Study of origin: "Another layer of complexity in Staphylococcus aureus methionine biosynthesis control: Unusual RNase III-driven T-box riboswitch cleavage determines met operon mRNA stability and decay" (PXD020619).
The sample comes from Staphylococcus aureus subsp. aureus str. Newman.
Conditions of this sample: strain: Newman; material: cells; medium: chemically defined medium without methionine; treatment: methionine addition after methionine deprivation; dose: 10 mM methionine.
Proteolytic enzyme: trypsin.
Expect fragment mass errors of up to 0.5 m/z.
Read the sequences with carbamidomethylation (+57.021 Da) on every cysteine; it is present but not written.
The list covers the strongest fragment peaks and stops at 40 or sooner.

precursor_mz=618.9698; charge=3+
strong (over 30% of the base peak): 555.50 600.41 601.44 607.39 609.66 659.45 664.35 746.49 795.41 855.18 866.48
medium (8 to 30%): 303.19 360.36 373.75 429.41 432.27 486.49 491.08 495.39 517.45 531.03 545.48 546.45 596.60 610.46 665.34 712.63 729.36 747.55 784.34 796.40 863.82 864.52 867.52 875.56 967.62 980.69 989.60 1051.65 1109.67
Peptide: MRQTFMANESNIERK (prob. 0.99)
Chemical formula: C76H127N25O25S2
Precursor error: -0.0 ppm
Matched intensity: 67%
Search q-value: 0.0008
Protein match: Large ribosomal subunit protein uL13 (rplM, A6QJ60)
Organism: Staphylococcus aureus
Precursor neutral mass: 1853.888 Da
Identified fragments:
303.19  y2
373.75  y6^2
429.41  y7-H2O^2
432.27  y3
486.49  y8-H2O^2
491.08  b8^2
495.39  y8^2
517.45  b4 or y13-H2O^3
531.03  y9^2
545.48  y4
555.50  b9^2
596.60  y10^2
659.45  y5
664.35  b5
665.34  b5 M+1
712.63  b12^2
746.49  y6
747.55  y6 M+1
784.34  y13^2
795.41  b6
796.40  b6 M+1
855.18  b14^2
866.48  b7
867.52  b7 M+1
875.56  y7
989.60  y8
1109.67  b9